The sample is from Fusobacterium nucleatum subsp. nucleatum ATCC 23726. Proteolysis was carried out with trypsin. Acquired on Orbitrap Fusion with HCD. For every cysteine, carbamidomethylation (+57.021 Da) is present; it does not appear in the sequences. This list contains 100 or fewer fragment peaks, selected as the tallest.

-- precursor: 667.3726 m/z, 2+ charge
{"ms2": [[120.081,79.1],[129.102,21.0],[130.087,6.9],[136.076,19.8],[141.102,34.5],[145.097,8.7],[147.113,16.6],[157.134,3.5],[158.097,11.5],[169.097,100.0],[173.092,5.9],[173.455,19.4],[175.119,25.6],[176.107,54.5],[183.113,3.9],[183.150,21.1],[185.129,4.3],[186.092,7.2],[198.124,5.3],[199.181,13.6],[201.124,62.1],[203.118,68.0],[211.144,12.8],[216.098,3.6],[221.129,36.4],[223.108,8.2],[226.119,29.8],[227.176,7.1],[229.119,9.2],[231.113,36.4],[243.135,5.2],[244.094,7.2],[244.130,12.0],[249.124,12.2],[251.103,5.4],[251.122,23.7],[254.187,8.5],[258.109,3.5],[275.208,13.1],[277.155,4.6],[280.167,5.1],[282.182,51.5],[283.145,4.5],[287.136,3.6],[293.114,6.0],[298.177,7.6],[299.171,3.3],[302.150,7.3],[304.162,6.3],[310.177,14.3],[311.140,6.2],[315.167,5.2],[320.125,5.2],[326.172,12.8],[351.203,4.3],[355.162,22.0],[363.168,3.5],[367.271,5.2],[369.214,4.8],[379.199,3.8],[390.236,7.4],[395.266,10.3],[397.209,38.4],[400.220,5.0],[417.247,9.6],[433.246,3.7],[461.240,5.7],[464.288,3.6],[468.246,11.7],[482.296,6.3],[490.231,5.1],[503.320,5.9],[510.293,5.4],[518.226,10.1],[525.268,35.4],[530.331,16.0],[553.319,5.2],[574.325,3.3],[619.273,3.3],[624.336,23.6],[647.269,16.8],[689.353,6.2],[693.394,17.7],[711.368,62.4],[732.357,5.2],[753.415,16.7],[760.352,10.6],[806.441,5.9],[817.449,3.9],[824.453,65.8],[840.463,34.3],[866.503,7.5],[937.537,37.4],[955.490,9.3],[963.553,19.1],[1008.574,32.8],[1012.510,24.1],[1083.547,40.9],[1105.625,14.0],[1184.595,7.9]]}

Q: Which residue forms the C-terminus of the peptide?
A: Lysine, i.e. K.

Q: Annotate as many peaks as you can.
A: 147.113 y1 +K, 310.177 y2 +Y, 468.246 y4 +AS, 525.268 y5 +G, 624.336 y6 +V, 711.368 y7 +S, 824.453 y8 +L, 1008.574 y10 +AI, 1105.625 y11 +P, 553.319 y11++, 229.119 b2 +DL, 326.172 b3 +P, 397.209 b4 +A, 510.293 b5 +I, 866.503 b9, 937.537 b10 +A, 129.102 y1-H2O, 130.087 y1-NH3, 304.162 y6-NH3++, 806.441 y8-H2O, 379.199 b4-H2O, 201.124 a2, 298.177 a3, 369.214 a4, 482.296 a5, 216.098 int(GAS), 226.119 int(SVG-H2O), 244.130 int(SVG), 282.182 int(LPA), 315.167 int(SVGA), 395.266 int(LPAI), 136.076 imm. Y

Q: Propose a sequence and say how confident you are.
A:
1) DLPAILSVGASYK 99%
Further peaks fit a co-eluting peptide: FTAGDFYLLER (2+, m/z 666.34): 175.119 y1, 249.124 b2, 417.247 y3, 530.331 y4, 693.394 y5, 840.463 y6, 955.490 y7, 1012.510 y8, 1083.547 y9, 1184.595 y10